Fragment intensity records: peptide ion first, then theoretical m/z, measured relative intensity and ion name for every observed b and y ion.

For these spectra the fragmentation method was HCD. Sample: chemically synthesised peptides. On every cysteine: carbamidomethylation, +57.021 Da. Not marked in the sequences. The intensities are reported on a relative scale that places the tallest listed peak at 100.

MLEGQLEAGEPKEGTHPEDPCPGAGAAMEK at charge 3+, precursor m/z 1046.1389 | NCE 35
  1088.4863, 100 [y11]
  831.4029, 69 [y9]
  245.1318, 43 [b2]
  1429.6086, 36 [y14]
  1039.9672, 33 [y20^2]
  991.4336, 33 [y10]
  991.4407, 33 [y19^2]
  606.2916, 28 [y6]
  478.2330, 21 [y4]
  374.1744, 21 [b3]
  407.1959, 17 [y3]
  559.2545, 17 [b5]
  276.1554, 15 [y2]
  1132.9991, 12 [y22^2]
  1168.5177, 11 [y23^2]
  1233.0391, 11 [y24^2]
  147.1128, 11 [y1]
  1203.5133, 10 [y12]
  549.2701, 10 [y5]
  801.3811, 9 [b7]
  677.3287, 9 [y7]
  715.3079, 9 [y14^2]
  431.1959, 8 [b4]
  1289.5811, 8 [y25^2]
  672.3385, 7 [b6]
  204.1016, 6 [y3^2]
  734.3502, 5 [y8]
  1382.1211, 5 [y27^2]
  1058.4823, 4 [b10]
  1566.6675, 4 [y15]
  927.3932, 3 [y18^2]
  735.3506, 3 [b14^2]
  854.4040, 3 [b16^2]

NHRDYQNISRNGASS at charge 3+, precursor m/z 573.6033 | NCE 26
  678.3165, 100 [y7]
  464.7047, 95 [b7^2]
  763.8640, 90 [b13^2]
  521.2466, 78 [b8^2]
  407.6832, 67 [b6^2]
  193.0819, 53 [y2]
  807.3800, 52 [b14^2]
  734.3504, 36 [y13^2]
  106.0499, 30 [y1]
  905.4435, 29 [y9]
  791.4006, 26 [y8]
  728.3455, 25 [b12^2]
  252.1091, 16 [b2]
  928.4020, 12 [b7]

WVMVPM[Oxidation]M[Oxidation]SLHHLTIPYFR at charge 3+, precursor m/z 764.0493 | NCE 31
  286.1550, 100 [b2]
  887.9420, 84 [y14^2]
  582.3035, 47 [y4]
  417.1955, 46 [b3]
  1046.5781, 31 [y8]
  796.4352, 27 [y6]
  909.5193, 24 [y7]
  175.1190, 19 [y1]
  1002.9965, 19 [y16^2]
  937.4762, 17 [y15^2]
  1183.6371, 13 [y9]
  695.3875, 11 [y5]
  1052.5306, 5 [y17^2]
  765.8979, 5 [y12^2]
  516.2639, 4 [b4]
  839.4156, 3 [y13^2]
  523.7927, 3 [y8^2]
  322.1874, 3 [y2]

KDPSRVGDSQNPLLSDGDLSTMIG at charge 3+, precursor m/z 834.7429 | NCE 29
  941.4505, 100 [b18^2]
  942.4639, 82 [b9]
  754.3968, 62 [b14^2]
  189.1234, 61 [y2]
  697.8548, 38 [b13^2]
  1092.0323, 28 [b21^2]
  855.4263, 28 [b16^2]
  855.4319, 28 [b8]
  592.7864, 27 [b11^2]
  1157.5526, 26 [b22^2]
  997.9926, 22 [b19^2]
  797.9128, 19 [b15^2]
  244.1292, 16 [b2]
  342.1954, 16 [b6^2]
  1041.5085, 14 [b20^2]
  1184.5654, 12 [b11]
  320.1638, 10 [y3]
  1070.5225, 9 [b10]
  641.3127, 9 [b12^2]
  535.7649, 7 [b10^2]
  584.3151, 5 [b5]

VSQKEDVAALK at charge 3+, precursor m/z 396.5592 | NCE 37
  147.1128, 100 [y1]
  260.1969, 57 [y2]
  402.2711, 53 [y4]
  745.4091, 48 [y7]
  873.5040, 34 [y8]
  331.2340, 33 [y3]
  501.3395, 29 [y5]
  616.3665, 25 [y6]
  187.1077, 17 [b2]
  687.3308, 16 [b6]
  437.2556, 5 [y8^2]

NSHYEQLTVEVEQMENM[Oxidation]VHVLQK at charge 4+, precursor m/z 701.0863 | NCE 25
  865.4160, 100 [y14^2]
  800.8947, 93 [y13^2]
  751.3605, 52 [y12^2]
  965.4741, 50 [y16^2]
  557.2897, 50 [y9^2]
  686.8392, 43 [y11^2]
  872.3897, 41 [b7]
  914.9503, 38 [y15^2]
  487.2223, 34 [b8^2]
  622.8099, 29 [y10^2]
  601.2778, 28 [b10^2]
  436.6985, 27 [b7^2]
  759.3057, 23 [b6]
  1201.5483, 21 [b10]
  147.1128, 20 [y1]
  973.4374, 18 [b8]

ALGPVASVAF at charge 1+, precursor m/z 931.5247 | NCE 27
  509.3082, 100 [b6]
  438.2711, 76 [b5]
  695.4086, 62 [b8]
  766.4457, 48 [b9]
  596.3402, 44 [b7]
  747.4036, 43 [y8]
  690.3821, 28 [y7]
  339.2027, 16 [b4]
  237.1234, 9 [y2]
  494.2609, 8 [y5]
  242.1499, 7 [b3]
  166.0863, 6 [y1]
  336.1918, 4 [y3]
  860.4876, 3 [y9]